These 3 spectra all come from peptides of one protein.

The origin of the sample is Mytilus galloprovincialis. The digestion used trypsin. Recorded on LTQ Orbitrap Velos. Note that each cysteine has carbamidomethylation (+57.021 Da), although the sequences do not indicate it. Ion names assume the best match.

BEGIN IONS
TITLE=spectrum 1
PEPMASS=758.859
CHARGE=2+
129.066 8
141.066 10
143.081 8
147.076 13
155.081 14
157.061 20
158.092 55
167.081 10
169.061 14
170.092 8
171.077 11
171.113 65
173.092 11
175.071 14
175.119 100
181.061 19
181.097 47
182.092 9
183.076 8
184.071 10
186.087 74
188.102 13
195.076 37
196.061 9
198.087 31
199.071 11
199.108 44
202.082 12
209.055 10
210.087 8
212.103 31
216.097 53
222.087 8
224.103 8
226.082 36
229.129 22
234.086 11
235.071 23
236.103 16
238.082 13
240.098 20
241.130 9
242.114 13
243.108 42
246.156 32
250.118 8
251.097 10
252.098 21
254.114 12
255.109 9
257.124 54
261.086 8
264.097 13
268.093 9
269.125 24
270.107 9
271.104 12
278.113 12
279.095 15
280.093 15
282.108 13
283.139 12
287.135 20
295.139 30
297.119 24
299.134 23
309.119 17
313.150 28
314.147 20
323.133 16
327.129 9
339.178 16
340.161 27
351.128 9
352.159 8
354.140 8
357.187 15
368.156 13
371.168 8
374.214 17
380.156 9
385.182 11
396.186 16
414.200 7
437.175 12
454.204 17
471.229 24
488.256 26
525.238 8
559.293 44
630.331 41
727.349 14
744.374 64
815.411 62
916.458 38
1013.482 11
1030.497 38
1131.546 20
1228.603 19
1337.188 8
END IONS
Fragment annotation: y1+ +R = 175.119 | y2+ +A = 246.156 | y3+ +Q = 374.214 | y4+ +N = 488.256 | y5+ +A = 559.293 | y6+ +A = 630.331 | y7+ +N = 744.374 | y8+ +A = 815.411 | y9+ +T = 916.458 | y10+ +N = 1030.497 | y11+ +T = 1131.546 | y12+ +P = 1228.603 | b2+ +SS = 175.071 | y1-NH3+ = 158.092 | y2-NH3+ = 229.129 | y3-NH3+ = 357.187 | y4-NH3+ = 471.229 | y7-NH3+ = 727.349 | y10-NH3+ = 1013.482 | b2-H2O+ = 157.061 | b3-H2O+ = 271.104 | b4-H2O+ = 368.156 | a2+ = 147.076 | internal ANA = 257.124 | internal NTA-H2O = 269.125 | internal NTA = 287.135 | internal NPT-H2O = 295.139 | internal SNP = 299.134 | internal NPT = 313.150 | internal ANQ = 314.147 | internal NAAN = 371.168 | internal AANQ = 385.182 | internal PTNT = 414.200
Best hit: SSNPTNTANAANQAR [99%]

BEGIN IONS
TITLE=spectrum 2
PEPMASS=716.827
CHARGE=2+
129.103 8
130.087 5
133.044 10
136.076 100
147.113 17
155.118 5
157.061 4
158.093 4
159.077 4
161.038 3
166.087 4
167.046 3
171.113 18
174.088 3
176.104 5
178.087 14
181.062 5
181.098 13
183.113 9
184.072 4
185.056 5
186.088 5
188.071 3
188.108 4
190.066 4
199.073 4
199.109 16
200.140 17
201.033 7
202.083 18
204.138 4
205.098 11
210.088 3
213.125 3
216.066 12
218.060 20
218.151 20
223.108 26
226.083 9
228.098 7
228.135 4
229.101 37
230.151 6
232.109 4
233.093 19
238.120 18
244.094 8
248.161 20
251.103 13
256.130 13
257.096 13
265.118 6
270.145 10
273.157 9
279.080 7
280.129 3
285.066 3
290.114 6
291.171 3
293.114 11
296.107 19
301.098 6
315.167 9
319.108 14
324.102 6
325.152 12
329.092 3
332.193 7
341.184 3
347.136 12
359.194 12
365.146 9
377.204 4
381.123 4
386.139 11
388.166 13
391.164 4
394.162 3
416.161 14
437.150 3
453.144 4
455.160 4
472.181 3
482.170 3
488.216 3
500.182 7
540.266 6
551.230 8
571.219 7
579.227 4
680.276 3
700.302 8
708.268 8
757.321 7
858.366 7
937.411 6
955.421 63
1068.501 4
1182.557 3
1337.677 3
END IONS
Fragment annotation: y1+ +K = 147.113 | y2+ +T = 248.161 | y3+ +E = 377.204 | y4+ +Y = 540.266 | y5+ +C = 700.302 | y6+ +G = 757.321 | y7+ +T = 858.366 | y8+ +P = 955.421 | y9+ +L = 1068.501 | y10+ +N = 1182.557 | b2+ +YS = 251.103 | b3+ +N = 365.146 | y1-H2O+ = 129.103 | y1-NH3+ = 130.087 | y2-H2O+ = 230.151 | y3-H2O+ = 359.194 | y8-H2O+ = 937.411 | b2-H2O+ = 233.093 | b3-H2O+ = 347.136 | a2+ = 223.108 | internal PTG-H2O = 238.120 | internal PTG = 256.130 | internal TGC-H2O = 301.098 | internal SNL = 315.167 | internal TGC = 319.108 | internal GCY = 381.123 | internal YET = 394.162 | internal PTGC = 416.161 | internal CYE = 453.144 | internal TGCY = 482.170 | internal PTGCY = 579.227 | internal PTGCYE = 708.268 | imm. C(cam) = 133.044 | imm. Y = 136.076
Best hit: YSNLPTGCYETK [99%]

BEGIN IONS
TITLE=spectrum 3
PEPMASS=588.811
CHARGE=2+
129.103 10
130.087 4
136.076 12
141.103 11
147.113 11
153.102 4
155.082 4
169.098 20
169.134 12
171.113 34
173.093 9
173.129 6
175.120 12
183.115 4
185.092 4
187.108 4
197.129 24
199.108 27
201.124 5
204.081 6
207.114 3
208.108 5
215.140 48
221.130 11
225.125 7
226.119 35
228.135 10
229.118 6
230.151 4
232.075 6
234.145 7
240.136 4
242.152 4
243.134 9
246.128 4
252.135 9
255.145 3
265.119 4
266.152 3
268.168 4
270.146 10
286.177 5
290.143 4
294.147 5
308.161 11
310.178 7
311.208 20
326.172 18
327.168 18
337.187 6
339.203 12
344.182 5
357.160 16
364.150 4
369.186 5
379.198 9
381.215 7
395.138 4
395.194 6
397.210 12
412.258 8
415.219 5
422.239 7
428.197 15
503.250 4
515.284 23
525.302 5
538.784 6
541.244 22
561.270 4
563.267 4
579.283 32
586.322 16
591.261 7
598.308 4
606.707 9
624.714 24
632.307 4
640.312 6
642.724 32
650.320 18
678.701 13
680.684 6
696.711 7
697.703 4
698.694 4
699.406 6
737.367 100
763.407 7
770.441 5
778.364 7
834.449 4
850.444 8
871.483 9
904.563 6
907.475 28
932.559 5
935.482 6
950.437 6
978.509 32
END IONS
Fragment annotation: y1+ +K = 147.113 | y2+ +Y = 310.178 | y3+ +A = 381.215 | y4+ +C = 541.244 | y5+ +V = 640.312 | y6+ +P = 737.367 | y6++ = 369.186 | y7+ +L = 850.444 | y8+ +G = 907.475 | y9+ +A = 978.509 | b2+ +TP = 199.108 | b3+ +A = 270.146 | b4+ +G = 327.168 | y1-H2O+ = 129.103 | y1-NH3+ = 130.087 | b3-H2O+ = 252.135 | b5-H2O+ = 422.239 | a2+ = 171.113 | a3+ = 242.152 | internal PAG = 226.119 | internal GLP = 268.168 | internal PAGL = 339.203 | internal PVC = 357.160 | internal CAY = 395.138 | internal PVCA = 428.197 | internal PVCAY = 591.261 | imm. Y = 136.076
Best hit: TPAGLPVCAYK [99%]

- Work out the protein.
  Uncharacterized protein (MGAL_10B052869, A0A8B6GX65).